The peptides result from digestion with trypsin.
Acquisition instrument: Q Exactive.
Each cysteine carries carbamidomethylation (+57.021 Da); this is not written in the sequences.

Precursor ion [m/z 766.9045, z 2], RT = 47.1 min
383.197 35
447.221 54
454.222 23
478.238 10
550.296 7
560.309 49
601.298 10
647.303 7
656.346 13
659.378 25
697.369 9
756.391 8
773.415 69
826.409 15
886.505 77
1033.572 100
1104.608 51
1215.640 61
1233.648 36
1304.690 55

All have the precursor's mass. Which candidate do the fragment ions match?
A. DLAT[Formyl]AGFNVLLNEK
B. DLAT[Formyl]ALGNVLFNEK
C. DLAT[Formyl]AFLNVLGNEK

C; DLAT[Formyl]AFLNVLGNEK.

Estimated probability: 0.90
Fragment ions:
447.221  y(4)
560.309  y(5)
647.303  b(6)
659.378  y(6)
756.391  y(7)-17
773.415  y(7)
886.505  y(8)
1033.572  y(9)
1104.608  y(10)
1215.640  y(11)-18
1233.648  y(11)
1304.690  y(12)